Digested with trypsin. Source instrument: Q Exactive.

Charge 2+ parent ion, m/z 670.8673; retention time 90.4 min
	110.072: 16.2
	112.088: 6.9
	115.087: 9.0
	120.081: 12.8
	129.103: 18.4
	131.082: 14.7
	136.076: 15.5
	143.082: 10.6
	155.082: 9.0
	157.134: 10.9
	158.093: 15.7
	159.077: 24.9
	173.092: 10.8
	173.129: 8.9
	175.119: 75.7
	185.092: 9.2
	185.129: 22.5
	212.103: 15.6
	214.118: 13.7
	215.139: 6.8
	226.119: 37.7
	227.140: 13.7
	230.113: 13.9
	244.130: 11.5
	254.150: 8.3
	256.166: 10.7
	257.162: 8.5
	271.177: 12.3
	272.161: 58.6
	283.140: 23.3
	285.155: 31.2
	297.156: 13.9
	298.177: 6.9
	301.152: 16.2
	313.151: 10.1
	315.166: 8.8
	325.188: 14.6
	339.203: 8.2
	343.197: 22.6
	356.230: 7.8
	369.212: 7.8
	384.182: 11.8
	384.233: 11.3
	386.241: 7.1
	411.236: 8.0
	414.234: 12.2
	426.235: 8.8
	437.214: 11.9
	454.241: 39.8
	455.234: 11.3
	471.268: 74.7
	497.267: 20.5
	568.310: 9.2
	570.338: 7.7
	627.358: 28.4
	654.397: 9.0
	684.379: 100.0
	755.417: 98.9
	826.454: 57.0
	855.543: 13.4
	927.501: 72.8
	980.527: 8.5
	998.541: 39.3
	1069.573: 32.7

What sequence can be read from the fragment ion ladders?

The neutral mass calculated from the precursor m/z 670.8673 and charge 2+ is 1339.720 Da.

We read the y series from the C-terminus, starting from water plus a proton (19.018):
y1 175.119: +156.101 = R
y(n) 471.268: +296.149 = a stretch of undetermined residues
y(n) 570.338: +99.070 = V
y(n) 627.358: +57.020 = G
y(n) 684.379: +57.021 = G
y(n) 755.417: +71.038 = A
y(n) 826.454: +71.037 = A
y(n) 927.501: +101.047 = T
y(n) 998.541: +71.040 = A
y(n) 1069.573: +71.032 = A
MH+ exceeds the last y ion by 271.15, corresponding to a stretch of undetermined residues

b ions: N-terminus first, starting mass one proton (1.007):
b2 159.077: +158.070 = perhaps A + S, or G + T (order unknown)
b3 272.161: +113.084 = L/I
b4 343.197: +71.036 = A
b5 414.234: +71.037 = A

Reading, N- to C-terminus: <158.070>LAATAAGGV<296.149>R (unresolved stretches are given as masses). Each L may be isoleucine.

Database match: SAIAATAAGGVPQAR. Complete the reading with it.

SA accounts for the 158.070 gap (calc. 158.069).
PQA accounts for the 296.149 gap (calc. 296.148).
Total: 1339.721 Da calculated, 1339.720 Da from the precursor.

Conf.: very strong, 99%
Peak labels: 112.09 -> imm R-NH3; 115.09 -> int. AA-CO; 131.08 -> a2; 143.08 -> int. AA; 155.08 -> int. AT-H2O; 157.13 -> int. AI-CO; 158.09 -> y1-NH3; 159.08 -> b2; 173.09 -> int. AT; 175.12 -> y1; 185.13 -> int. AI; 214.12 -> int. GGV; 226.12 -> int. PQ; 244.13 -> int. AAT; 254.15 -> b3-H2O; 256.17 -> int. AIA; 272.16 -> b3; 285.16 -> int. AGGV; 297.16 -> int. PQA; 301.15 -> int. TAAG; 315.17 -> int. AATA; 325.19 -> b4-H2O; 343.20 -> b4; 386.24 -> a5; 414.23 -> b5; 454.24 -> y4-NH3; 471.27 -> y4; 497.27 -> b6-H2O; 568.31 -> b7-H2O; 570.34 -> y5; 627.36 -> y6; 684.38 -> y7; 755.42 -> y8; 826.45 -> y9; 927.50 -> y10; 980.53 -> y11-H2O; 998.54 -> y11; 1069.57 -> y12